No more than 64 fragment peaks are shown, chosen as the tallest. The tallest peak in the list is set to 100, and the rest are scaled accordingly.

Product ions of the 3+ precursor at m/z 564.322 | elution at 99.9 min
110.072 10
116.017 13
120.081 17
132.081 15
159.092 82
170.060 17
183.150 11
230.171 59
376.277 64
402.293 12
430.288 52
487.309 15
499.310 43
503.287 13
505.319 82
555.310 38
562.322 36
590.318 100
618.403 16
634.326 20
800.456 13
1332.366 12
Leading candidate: [TMT6plex]-SLC[Carbamidomethyl]PLSWIEK[TMT6plex]
Reliability: 99%
Modified residues: a TMT 6/10/11-plex tag on the N-terminus, carbamidomethylation on C3 and a TMT 6/10/11-plex tag on K10
Elemental formula: C72[13C]8H129N15[15N]2O20S
Monoisotopic mass: 1689.9530 Da
Matched intensity: 72%
Bond coverage: 6 of 9
Source protein: Cytochrome c oxidase subunit (cox6b1, Q6DH63)
Protein positions: 63-72
Precursor neutral mass: 1689.944 Da
Order not shown by the fragments: S1-L2, P4-L5, S6-W7
Identified fragments: y1+ +K[TMT6plex] 376.277; y2+ +E 505.319; y3+ +I 618.403; b2+ +[TMT6plex]-SL 430.288; b3+ +C[Carbamidomethyl] 590.318; b5+ +PL 800.456; y2-H2O+ 487.309; a2+ 402.293; a3+ 562.322; W immonium 159.092; intact tag 230.171

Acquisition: The sample comes from Danio rerio. Experimental condition: material: liver; time: 21 days exposure. Enzymatic digestion was performed using trypsin. The instrument was Q Exactive.